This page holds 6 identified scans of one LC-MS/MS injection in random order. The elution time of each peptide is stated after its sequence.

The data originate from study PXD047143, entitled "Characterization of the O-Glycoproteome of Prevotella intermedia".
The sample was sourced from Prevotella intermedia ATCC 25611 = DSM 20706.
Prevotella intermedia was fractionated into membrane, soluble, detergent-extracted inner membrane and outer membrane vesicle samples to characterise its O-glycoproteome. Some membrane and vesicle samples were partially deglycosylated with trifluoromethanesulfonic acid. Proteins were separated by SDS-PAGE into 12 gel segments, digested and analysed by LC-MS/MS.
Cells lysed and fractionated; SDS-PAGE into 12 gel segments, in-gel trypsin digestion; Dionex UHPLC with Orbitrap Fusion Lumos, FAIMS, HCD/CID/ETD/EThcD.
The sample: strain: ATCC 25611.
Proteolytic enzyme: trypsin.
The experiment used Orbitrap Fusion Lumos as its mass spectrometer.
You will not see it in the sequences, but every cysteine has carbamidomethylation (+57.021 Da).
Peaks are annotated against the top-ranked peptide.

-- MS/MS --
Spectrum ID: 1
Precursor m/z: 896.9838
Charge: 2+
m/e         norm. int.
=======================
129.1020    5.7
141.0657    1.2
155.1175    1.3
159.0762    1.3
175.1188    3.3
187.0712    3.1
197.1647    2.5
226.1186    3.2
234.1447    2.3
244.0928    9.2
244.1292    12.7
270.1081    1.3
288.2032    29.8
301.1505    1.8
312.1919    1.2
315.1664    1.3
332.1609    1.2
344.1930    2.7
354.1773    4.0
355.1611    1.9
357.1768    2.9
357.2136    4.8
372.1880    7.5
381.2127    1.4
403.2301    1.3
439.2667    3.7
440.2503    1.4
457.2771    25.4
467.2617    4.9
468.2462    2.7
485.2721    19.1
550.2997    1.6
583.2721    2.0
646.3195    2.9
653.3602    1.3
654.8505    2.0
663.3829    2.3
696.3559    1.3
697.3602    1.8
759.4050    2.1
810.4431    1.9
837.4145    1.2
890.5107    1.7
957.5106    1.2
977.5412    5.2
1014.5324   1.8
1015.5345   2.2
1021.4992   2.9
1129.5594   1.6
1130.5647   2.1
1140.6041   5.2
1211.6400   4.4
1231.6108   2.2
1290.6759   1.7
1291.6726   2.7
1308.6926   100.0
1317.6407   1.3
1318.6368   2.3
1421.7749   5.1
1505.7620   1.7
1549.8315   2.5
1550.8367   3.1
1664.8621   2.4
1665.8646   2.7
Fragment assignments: 175.1188 -> y1+ | 288.2032 -> y2+ | 403.2301 -> y3+ | 550.2997 -> y4+ | 663.3829 -> y5+ | 890.5107 -> y7+ | 977.5412 -> y8+ | 1140.6041 -> y9+ | 1211.6400 -> y10+ | 1308.6926 -> y11+ | 654.8505 -> y11++ | 1421.7749 -> y12+ | 1549.8315 -> y14+ | 1664.8621 -> y15+ | 244.1292 -> b2+ | 301.1505 -> b3+ | 372.1880 -> b4+ | 485.2721 -> b5+ | 653.3602 -> b7+ | 1505.7620 -> b14+ | 1290.6759 -> y11-H2O+ | 1291.6726 -> y11-NH3+ | 226.1186 -> b2-H2O+ | 354.1773 -> b4-H2O+ | 355.1611 -> b4-NH3+ | 467.2617 -> b5-H2O+ | 468.2462 -> b5-NH3+ | 344.1930 -> a4+ | 457.2771 -> a5+ | 244.0928 -> N[Deamidated]GA internal | 315.1664 -> SNL internal | 332.1609 -> PAY internal | 357.1768 -> N[Deamidated]GAI internal | 646.3195 -> PAYSNL internal | 1550.8367 -> y14+ isotope | 1665.8646 -> y15+ isotope
ID: KN[Deamidated]GAIPAYSNLIFDLR, 99%
RT (min): 46.5

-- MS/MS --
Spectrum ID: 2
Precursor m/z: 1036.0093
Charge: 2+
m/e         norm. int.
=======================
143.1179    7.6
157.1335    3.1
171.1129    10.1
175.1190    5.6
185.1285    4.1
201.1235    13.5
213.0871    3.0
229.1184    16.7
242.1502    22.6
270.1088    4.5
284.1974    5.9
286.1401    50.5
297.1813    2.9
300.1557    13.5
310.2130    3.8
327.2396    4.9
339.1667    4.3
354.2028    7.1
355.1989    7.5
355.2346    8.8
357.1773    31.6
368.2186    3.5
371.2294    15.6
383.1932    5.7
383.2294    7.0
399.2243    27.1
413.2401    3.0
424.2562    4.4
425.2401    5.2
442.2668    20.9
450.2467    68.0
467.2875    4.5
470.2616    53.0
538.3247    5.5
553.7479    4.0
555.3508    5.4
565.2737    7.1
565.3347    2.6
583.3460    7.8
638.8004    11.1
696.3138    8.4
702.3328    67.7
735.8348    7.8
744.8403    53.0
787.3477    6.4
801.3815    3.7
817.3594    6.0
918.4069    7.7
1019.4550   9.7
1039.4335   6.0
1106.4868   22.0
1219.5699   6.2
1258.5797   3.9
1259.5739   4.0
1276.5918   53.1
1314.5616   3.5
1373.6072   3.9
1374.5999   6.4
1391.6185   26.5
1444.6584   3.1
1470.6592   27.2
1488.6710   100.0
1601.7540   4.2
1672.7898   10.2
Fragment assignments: 175.1190 -> y1+ | 450.2467 -> y4+ | 565.2737 -> y5+ | 702.3328 -> y6+ | 817.3594 -> y7+ | 918.4069 -> y8+ | 1019.4550 -> y9+ | 1106.4868 -> y10+ | 553.7479 -> y10++ | 1219.5699 -> y11+ | 1276.5918 -> y12+ | 638.8004 -> y12++ | 1391.6185 -> y13+ | 696.3138 -> y13++ | 1488.6710 -> y14+ | 744.8403 -> y14++ | 1601.7540 -> y15+ | 801.3815 -> y15++ | 1672.7898 -> y16+ | 229.1184 -> b2+ | 286.1401 -> b3+ | 399.2243 -> b4+ | 470.2616 -> b5+ | 583.3460 -> b6+ | 1258.5797 -> y12-H2O+ | 1259.5739 -> y12-NH3+ | 1373.6072 -> y13-H2O+ | 1374.5999 -> y13-NH3+ | 1470.6592 -> y14-H2O+ | 735.8348 -> y14-H2O++ | 565.3347 -> b6-H2O+ | 201.1235 -> a2+ | 371.2294 -> a4+ | 442.2668 -> a5+ | 555.3508 -> a6+ | 143.1179 -> IG-CO internal | 157.1335 -> IA-CO internal | 171.1129 -> IG internal | 185.1285 -> IA internal | 213.0871 -> PN[Deamidated] internal | 242.1502 -> GIA internal | 270.1088 -> PN[Deamidated]G internal | 284.1974 -> IGI internal | 355.2346 -> IGIA internal | 383.1932 -> LPN[Deamidated]G internal
ID: DIGIALPN[Deamidated]GISTTDHDGFAR, 99%
RT (min): 45.3

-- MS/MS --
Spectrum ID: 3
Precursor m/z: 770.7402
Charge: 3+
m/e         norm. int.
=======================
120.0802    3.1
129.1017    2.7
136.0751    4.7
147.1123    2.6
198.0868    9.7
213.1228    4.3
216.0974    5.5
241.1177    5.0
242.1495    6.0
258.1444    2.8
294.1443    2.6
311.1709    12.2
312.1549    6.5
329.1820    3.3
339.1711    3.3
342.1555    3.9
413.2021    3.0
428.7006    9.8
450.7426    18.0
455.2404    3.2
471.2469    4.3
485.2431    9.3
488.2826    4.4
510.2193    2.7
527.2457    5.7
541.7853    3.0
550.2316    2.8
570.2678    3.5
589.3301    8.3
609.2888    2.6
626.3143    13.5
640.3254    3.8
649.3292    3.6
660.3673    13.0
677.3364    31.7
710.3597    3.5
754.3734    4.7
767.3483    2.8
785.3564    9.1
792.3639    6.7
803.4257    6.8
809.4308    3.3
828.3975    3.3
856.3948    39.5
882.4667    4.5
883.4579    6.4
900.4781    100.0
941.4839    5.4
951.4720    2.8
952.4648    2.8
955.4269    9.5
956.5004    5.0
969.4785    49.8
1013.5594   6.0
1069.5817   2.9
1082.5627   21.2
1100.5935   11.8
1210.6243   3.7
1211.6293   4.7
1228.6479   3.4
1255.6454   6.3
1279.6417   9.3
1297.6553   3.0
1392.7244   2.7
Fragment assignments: 147.1123 -> y1+ | 488.2826 -> y4+ | 589.3301 -> y5+ | 660.3673 -> y6+ | 803.4257 -> y7+ | 900.4781 -> y8+ | 450.7426 -> y8++ | 1013.5594 -> y9+ | 1100.5935 -> y10+ | 1228.6479 -> y11+ | 342.1555 -> b3+ | 455.2404 -> b4+ | 570.2678 -> b5+ | 785.3564 -> b7+ | 856.3948 -> b8+ | 428.7006 -> b8++ | 969.4785 -> b9+ | 485.2431 -> b9++ | 1082.5627 -> b10+ | 541.7853 -> b10++ | 1210.6243 -> b11+ | 1297.6553 -> b12+ | 649.3292 -> b12++ | 129.1017 -> y1-H2O+ | 258.1444 -> y2-NH3+ | 882.4667 -> y8-H2O+ | 883.4579 -> y8-NH3+ | 1211.6293 -> y11-NH3+ | 767.3483 -> b7-H2O+ | 951.4720 -> b9-H2O+ | 1279.6417 -> b12-H2O+ | 640.3254 -> b12-H2O++ | 1392.7244 -> b13-H2O+ | 828.3975 -> a8+ | 941.4839 -> a9+ | 198.0868 -> SQ-H2O internal | 213.1228 -> PE[Methyl]-CO internal | 216.0974 -> SQ internal | 241.1177 -> PE[Methyl] internal | 242.1495 -> LQ internal | 294.1443 -> PE[Methyl]A-H2O internal | 311.1709 -> LQS-H2O internal | 312.1549 -> PE[Methyl]A internal | 329.1820 -> LQS internal | 413.2021 -> PE[Methyl]AT internal | 527.2457 -> PE[Methyl]ATN internal | 626.3143 -> PE[Methyl]ATNV internal | 120.0802 -> immonium F
ID: FGHLDSQALLQSLPE[Methyl]ATNVQK, 90%
RT (min): 44.8

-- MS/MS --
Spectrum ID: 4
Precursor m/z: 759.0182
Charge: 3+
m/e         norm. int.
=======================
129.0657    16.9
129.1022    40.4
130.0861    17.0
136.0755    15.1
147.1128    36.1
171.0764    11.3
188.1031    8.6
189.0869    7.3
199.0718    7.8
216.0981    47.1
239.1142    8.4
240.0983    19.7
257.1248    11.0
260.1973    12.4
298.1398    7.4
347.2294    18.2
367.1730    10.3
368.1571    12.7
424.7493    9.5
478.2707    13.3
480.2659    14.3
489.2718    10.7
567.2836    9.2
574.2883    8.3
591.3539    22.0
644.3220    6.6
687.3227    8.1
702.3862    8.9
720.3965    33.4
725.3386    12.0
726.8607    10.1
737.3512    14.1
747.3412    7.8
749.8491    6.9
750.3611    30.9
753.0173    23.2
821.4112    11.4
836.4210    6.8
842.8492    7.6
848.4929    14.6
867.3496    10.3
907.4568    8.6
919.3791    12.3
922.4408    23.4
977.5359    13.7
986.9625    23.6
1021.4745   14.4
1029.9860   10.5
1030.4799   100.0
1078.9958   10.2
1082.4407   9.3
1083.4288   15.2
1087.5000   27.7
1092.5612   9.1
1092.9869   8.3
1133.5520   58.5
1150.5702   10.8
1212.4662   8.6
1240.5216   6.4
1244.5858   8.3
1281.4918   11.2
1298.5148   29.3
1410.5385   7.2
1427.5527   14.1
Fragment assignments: 147.1128 -> y1+ | 260.1973 -> y2+ | 347.2294 -> y3+ | 478.2707 -> y4+ | 591.3539 -> y5+ | 720.3965 -> y6+ | 848.4929 -> y7+ | 424.7493 -> y7++ | 977.5359 -> y8+ | 489.2718 -> y8++ | 1092.5612 -> y9+ | 821.4112 -> y13++ | 922.4408 -> y15++ | 986.9625 -> y16++ | 1030.4799 -> y17++ | 687.3227 -> y17+++ | 1087.5000 -> y18++ | 725.3386 -> y18+++ | 216.0981 -> b2+ | 919.3791 -> b8+ | 1082.4407 -> b9+ | 1298.5148 -> b11+ | 1427.5527 -> b12+ | 842.8492 -> b14++ | 129.1022 -> y1-H2O+ | 130.0861 -> y1-NH3+ | 702.3862 -> y6-H2O+ | 480.2659 -> y8-H2O++ | 1021.4745 -> y17-H2O++ | 1078.9958 -> y18-NH3++ | 199.0718 -> b2-NH3+ | 1281.4918 -> b11-NH3+ | 1410.5385 -> b12-NH3+ | 188.1031 -> a2+ | 753.0173 -> prec-H2O+++ | 136.0755 -> immonium Y
ID: TNSESDREYTN[Deamidated]EKELMSLK, 99%
RT (min): 30.0

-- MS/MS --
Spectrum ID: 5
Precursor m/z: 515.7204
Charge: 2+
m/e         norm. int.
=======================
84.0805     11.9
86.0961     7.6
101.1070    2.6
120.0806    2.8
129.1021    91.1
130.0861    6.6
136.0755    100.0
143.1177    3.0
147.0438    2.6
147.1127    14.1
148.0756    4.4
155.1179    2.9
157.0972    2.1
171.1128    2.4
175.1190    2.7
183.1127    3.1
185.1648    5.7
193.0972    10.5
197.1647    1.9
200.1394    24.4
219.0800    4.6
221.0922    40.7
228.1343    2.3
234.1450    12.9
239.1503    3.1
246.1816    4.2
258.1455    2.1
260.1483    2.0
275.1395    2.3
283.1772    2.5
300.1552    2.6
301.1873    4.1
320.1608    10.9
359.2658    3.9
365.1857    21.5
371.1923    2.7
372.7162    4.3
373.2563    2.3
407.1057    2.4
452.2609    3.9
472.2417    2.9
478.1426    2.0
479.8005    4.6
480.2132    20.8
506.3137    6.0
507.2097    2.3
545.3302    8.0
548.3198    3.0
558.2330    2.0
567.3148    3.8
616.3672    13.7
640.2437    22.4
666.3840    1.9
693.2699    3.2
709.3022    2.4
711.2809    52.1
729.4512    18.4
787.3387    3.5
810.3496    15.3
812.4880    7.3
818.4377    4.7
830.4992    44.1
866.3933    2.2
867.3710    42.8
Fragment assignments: 147.1127 -> y1+ | 234.1450 -> y2+ | 365.1857 -> y3+ | 480.2132 -> y4+ | 640.2437 -> y5+ | 711.2809 -> y6+ | 810.3496 -> y7+ | 867.3710 -> y8+ | 221.0922 -> b2+ | 320.1608 -> b3+ | 129.1021 -> y1-H2O+ | 130.0861 -> y1-NH3+ | 693.2699 -> y6-H2O+ | 193.0972 -> a2+ | 507.2097 -> prec-NH3++ | 143.1177 -> VA-CO internal | 157.0972 -> GV internal | 171.1128 -> VA internal | 219.0800 -> MS internal | 228.1343 -> GVA internal | 407.1057 -> CN[Deamidated]M internal | 478.1426 -> ACN[Deamidated]M internal | 84.0805 -> immonium K-NH3 | 101.1070 -> immonium K | 136.0755 -> immonium Y
ID: YGVACN[Deamidated]MSK, 99%
RT (min): 24.3

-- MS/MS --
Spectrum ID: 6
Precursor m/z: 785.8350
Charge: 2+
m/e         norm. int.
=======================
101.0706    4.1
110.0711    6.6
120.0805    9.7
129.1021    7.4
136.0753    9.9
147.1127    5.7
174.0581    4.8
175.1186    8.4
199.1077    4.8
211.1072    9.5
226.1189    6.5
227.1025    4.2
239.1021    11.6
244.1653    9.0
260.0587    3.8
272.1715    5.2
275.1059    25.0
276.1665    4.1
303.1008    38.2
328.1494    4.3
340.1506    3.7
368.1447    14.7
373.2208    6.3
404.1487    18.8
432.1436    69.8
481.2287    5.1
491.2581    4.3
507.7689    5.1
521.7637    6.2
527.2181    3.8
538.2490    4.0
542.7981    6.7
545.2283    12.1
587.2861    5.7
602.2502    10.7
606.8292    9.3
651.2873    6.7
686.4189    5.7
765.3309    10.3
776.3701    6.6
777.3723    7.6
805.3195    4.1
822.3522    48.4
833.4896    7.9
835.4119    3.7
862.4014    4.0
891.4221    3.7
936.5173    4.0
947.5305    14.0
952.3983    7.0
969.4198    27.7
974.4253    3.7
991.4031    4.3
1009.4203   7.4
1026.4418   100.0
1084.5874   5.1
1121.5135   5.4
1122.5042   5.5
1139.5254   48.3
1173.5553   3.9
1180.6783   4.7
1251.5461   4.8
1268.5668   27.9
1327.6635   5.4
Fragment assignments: 175.1186 -> y1+ | 276.1665 -> y2+ | 491.2581 -> y4+ | 651.2873 -> y5+ | 765.3309 -> y6+ | 822.3522 -> y7+ | 969.4198 -> y8+ | 1026.4418 -> y9+ | 1139.5254 -> y10+ | 1268.5668 -> y11+ | 174.0581 -> b1+ | 303.1008 -> b2+ | 432.1436 -> b3+ | 545.2283 -> b4+ | 602.2502 -> b5+ | 805.3195 -> y7-NH3+ | 952.3983 -> y8-NH3+ | 1009.4203 -> y9-NH3+ | 1121.5135 -> y10-H2O+ | 1122.5042 -> y10-NH3+ | 1251.5461 -> y11-NH3+ | 239.1021 -> b2-CH4SO+ | 368.1447 -> b3-CH4SO+ | 481.2287 -> b4-CH4SO+ | 527.2181 -> b4-H2O+ | 538.2490 -> b5-CH4SO+ | 275.1059 -> a2+ | 404.1487 -> a3+ | 120.0805 -> immonium F
ID: [Delta:H(2)C(2)]-M[Oxidation]EELGFGNCTNTR, 90%
RT (min): 36.7